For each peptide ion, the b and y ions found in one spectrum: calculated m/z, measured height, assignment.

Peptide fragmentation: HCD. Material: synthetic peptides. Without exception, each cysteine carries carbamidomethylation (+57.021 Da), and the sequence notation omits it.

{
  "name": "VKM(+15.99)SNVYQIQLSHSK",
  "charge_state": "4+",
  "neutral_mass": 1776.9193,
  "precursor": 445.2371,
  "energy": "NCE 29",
  "ms2": {"147.113": [34, "y1"], "228.171": [9, "b2"], "229.622": [4, "y4^2+"], "234.145": [37, "y2"], "286.164": [4, "y5^2+"], "288.644": [11, "b5^2+"], "338.178": [13, "b6^2+"], "350.193": [10, "y6^2+"], "368.533": [3, "y9^3+"], "371.204": [33, "y3"], "406.735": [17, "y7^2+"], "458.236": [75, "y4"], "470.764": [14, "y8^2+"], "483.739": [5, "b8^2+"], "540.281": [4, "b9^2+"], "552.296": [27, "y9^2+"], "571.320": [100, "y5"], "576.281": [65, "b5"], "675.349": [55, "b6"], "699.378": [63, "y6"], "812.462": [76, "y7"], "940.521": [10, "y8"], "966.471": [10, "b8"]}
}

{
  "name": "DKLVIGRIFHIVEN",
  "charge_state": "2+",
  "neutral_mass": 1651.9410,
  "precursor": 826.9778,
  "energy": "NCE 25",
  "ms2": {"133.061": [7, "y1"], "244.129": [4, "b2"], "262.103": [6, "y2"], "357.213": [7, "b3"], "361.172": [11, "y3"], "456.282": [11, "b4"], "474.256": [9, "y4"], "569.366": [6, "b5"], "590.353": [33, "b10^2+"], "611.315": [18, "y5"], "646.896": [85, "b11^2+"], "648.875": [3, "y11^2+"], "696.430": [94, "b12^2+"], "705.417": [6, "y12^2+"], "758.383": [6, "y6"], "760.951": [100, "b13^2+"], "769.464": [12, "y13^2+"], "782.488": [3, "b7"], "895.572": [5, "b8"], "1027.568": [1, "y8"], "1042.641": [17, "b9"], "1084.590": [9, "y9"], "1179.700": [11, "b10"], "1197.674": [10, "y10"], "1292.784": [9, "b11"], "1296.742": [4, "y11"], "1409.826": [1, "y12"]}
}

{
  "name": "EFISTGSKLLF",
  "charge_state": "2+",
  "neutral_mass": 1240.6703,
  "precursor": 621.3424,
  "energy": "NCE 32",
  "ms2": {"166.086": [47, "y1"], "277.118": [100, "b2"], "279.170": [14, "y2"], "390.202": [8, "b3"], "392.254": [2, "y3"], "477.234": [2, "b4"], "520.349": [7, "y4"], "607.381": [6, "y5"], "664.403": [21, "y6"], "722.336": [2, "b7"], "765.451": [20, "y7"], "850.430": [7, "b8"], "852.483": [57, "y8"], "963.515": [24, "b9"], "965.567": [17, "y9"], "1076.599": [8, "b10"]}
}

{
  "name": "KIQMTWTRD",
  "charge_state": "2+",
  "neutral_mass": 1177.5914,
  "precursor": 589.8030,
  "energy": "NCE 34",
  "ms2": {"134.045": [1, "y1"], "242.186": [10, "b2"], "289.140": [1, "y4^2+"], "290.146": [4, "y2"], "339.664": [1, "y5^2+"], "370.245": [6, "b3"], "391.194": [9, "y3"], "501.285": [2, "b4"], "523.284": [2, "b8^2+"], "577.273": [15, "y4"], "602.333": [1, "b5"], "678.321": [28, "y5"], "809.361": [46, "y6"], "889.460": [1, "b7"], "937.420": [100, "y7"], "1050.504": [42, "y8"]}
}

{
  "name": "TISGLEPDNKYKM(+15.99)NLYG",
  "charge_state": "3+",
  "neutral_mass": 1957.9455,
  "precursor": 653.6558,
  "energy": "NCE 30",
  "ms2": {"215.139": [100, "b2"], "239.103": [25, "y2"], "302.171": [11, "b3"], "352.187": [2, "y3"], "359.193": [23, "b4"], "466.230": [2, "y4"], "472.277": [1, "b5"], "573.784": [6, "y9^2+"], "601.319": [2, "b6"], "631.298": [2, "y10^2+"], "679.824": [60, "y11^2+"], "741.360": [8, "y6"], "744.345": [7, "y12^2+"], "800.887": [4, "y13^2+"], "804.390": [2, "b14^2+"], "813.399": [3, "b8"], "829.398": [15, "y14^2+"], "872.914": [98, "y15^2+"], "904.423": [7, "y7"], "1032.518": [2, "y8"], "1146.561": [4, "y9"], "1261.588": [2, "y10"], "1358.641": [18, "y11"]}
}

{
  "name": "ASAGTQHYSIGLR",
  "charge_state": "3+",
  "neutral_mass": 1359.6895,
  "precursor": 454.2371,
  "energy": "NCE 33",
  "ms2": {"159.076": [57, "b2"], "175.119": [33, "y1"], "230.114": [10, "b3"], "287.135": [2, "b4"], "288.203": [4, "y2"], "345.224": [37, "y3"], "354.706": [1, "y6^2+"], "423.235": [51, "y7^2+"], "458.309": [19, "y4"], "487.264": [5, "y8^2+"], "537.788": [13, "y9^2+"], "545.341": [81, "y5"], "566.299": [70, "y10^2+"], "601.817": [62, "y11^2+"], "645.333": [33, "y12^2+"], "708.404": [100, "y6"], "845.463": [65, "y7"], "973.521": [11, "y8"], "1074.569": [1, "y9"], "1131.591": [2, "y10"]}
}

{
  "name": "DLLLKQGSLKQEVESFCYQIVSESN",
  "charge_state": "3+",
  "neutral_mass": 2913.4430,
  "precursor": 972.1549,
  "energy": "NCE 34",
  "ms2": {"133.061": [44, "y1"], "220.093": [100, "y2"], "229.118": [46, "b2"], "342.202": [69, "b3"], "349.135": [7, "y3"], "436.167": [21, "y4"], "455.286": [16, "b4"], "535.236": [12, "y5"], "583.381": [3, "b5"], "648.320": [3, "y6"], "677.390": [4, "b12^2+"], "711.440": [11, "b6"], "726.925": [6, "b13^2+"], "768.461": [3, "b7"], "791.446": [7, "b14^2+"], "834.962": [7, "b15^2+"], "855.493": [4, "b8"], "908.496": [8, "b16^2+"], "968.578": [6, "b9"], "988.512": [13, "b17^2+"], "1070.043": [4, "b18^2+"], "1096.672": [3, "b10"], "1134.073": [15, "b19^2+"], "1190.615": [3, "b20^2+"]}
}

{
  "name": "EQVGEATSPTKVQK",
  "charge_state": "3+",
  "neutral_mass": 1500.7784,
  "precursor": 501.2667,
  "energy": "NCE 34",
  "ms2": {"147.113": [57, "y1"], "258.108": [60, "b2"], "275.171": [17, "y2"], "350.721": [38, "y6^2+"], "357.177": [14, "b3"], "374.240": [7, "y3"], "394.237": [20, "y7^2+"], "444.761": [18, "y8^2+"], "480.280": [41, "y9^2+"], "502.335": [7, "y4"], "543.241": [9, "b5"], "544.801": [16, "y10^2+"], "573.312": [100, "y11^2+"], "603.382": [11, "y5"], "622.846": [44, "y12^2+"], "700.435": [98, "y6"], "787.467": [47, "y7"], "888.515": [26, "y8"], "959.552": [19, "y9"]}
}

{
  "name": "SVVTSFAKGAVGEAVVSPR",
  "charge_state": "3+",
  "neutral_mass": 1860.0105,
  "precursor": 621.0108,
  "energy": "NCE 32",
  "ms2": {"175.119": [18, "y1"], "187.108": [65, "b2"], "272.172": [11, "y2"], "286.176": [13, "b3"], "359.204": [28, "y3"], "387.224": [6, "b4"], "458.272": [66, "y4"], "557.341": [36, "y5"], "585.336": [27, "y12^2+"], "617.327": [5, "b13^2+"], "620.854": [26, "y13^2+"], "621.324": [100, "b6"], "628.378": [41, "y6"], "652.846": [5, "b14^2+"], "692.361": [4, "b7"], "694.388": [12, "y14^2+"], "737.904": [22, "y15^2+"], "757.420": [13, "y7"], "788.428": [45, "y16^2+"], "814.442": [51, "y8"], "820.456": [4, "b8"], "837.962": [52, "y17^2+"], "877.478": [4, "b9"], "913.510": [14, "y9"], "948.515": [15, "b10"], "984.547": [10, "y10"], "1041.569": [59, "y11"], "1169.664": [7, "y12"], "1240.701": [7, "y13"]}
}

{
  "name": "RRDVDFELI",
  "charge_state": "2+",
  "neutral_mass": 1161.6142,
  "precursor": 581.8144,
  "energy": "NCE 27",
  "ms2": {"132.102": [16, "y1"], "245.186": [20, "y2"], "321.670": [100, "b5^2+"], "395.204": [6, "b6^2+"], "428.236": [11, "b3"], "459.725": [73, "b7^2+"], "516.267": [57, "b8^2+"], "521.297": [6, "y4"], "642.332": [30, "b5"], "918.443": [8, "b7"]}
}

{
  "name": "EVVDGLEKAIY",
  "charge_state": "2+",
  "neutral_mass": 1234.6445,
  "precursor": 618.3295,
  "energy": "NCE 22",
  "ms2": {"182.081": [100, "y1"], "229.118": [39, "b2"], "295.165": [19, "y2"], "328.187": [10, "b3"], "366.202": [2, "y3"], "435.732": [4, "b8^2+"], "443.214": [5, "b4"], "454.740": [1, "y8^2+"], "471.251": [38, "b9^2+"], "494.297": [6, "y4"], "500.235": [2, "b5"], "504.274": [12, "y9^2+"], "527.793": [20, "b10^2+"], "553.808": [1, "y10^2+"], "613.319": [4, "b6"], "623.340": [13, "y5"], "736.424": [4, "y6"], "742.362": [3, "b7"], "793.445": [14, "y7"], "870.457": [4, "b8"], "908.472": [29, "y8"], "941.494": [53, "b9"], "1007.541": [27, "y9"], "1054.578": [46, "b10"], "1106.609": [1, "y10"]}
}

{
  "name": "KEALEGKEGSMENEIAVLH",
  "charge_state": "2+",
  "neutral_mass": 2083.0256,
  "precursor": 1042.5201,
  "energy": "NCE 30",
  "ms2": {"156.077": [100, "y1"], "269.161": [70, "y2"], "368.229": [20, "y3"], "439.266": [23, "y4"], "442.266": [14, "b4"], "571.309": [18, "b5"], "756.425": [19, "b7"], "766.849": [16, "b14^2+"], "795.436": [9, "y7"], "823.391": [23, "b15^2+"], "858.909": [45, "b16^2+"], "908.443": [33, "b17^2+"], "964.985": [37, "b18^2+"], "1199.573": [13, "y11"]}
}